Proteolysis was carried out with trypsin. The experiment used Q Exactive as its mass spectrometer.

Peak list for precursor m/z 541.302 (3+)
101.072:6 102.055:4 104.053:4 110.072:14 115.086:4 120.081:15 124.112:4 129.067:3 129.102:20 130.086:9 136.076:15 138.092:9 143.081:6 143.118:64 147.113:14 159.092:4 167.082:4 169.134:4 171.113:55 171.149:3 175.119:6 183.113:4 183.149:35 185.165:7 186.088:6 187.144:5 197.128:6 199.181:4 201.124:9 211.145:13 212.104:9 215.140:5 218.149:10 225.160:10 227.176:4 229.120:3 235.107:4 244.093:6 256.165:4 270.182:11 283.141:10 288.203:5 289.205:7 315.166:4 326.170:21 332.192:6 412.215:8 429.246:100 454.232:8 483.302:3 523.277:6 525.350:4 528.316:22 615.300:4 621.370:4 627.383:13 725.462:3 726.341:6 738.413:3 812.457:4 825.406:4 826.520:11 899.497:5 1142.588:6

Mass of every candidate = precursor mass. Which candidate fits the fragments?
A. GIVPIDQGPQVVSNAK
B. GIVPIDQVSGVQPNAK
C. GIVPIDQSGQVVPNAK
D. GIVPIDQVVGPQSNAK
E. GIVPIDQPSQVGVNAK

C

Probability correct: 0.99
Ions assigned:
147.113: y1
218.149: y2
332.192: y3
429.246: y4
528.316: y5
627.383: y6
812.457: y8
899.497: y9
1142.588: y11
171.113: b2
270.182: b3
129.102: y1-H2O
130.086: y1-NH3
201.124: y2-NH3
315.166: y3-NH3
412.215: y4-NH3
738.413: y7-NH3
143.118: a2
169.134: int VP-CO
183.149: int PI-CO
186.088: int GQ
197.128: int VP
211.145: int PI
212.104: int PN
229.120: int ID
244.093: int DQ
283.141: int PNA
326.170: int PID
454.232: int PIDQ
101.072: Q immonium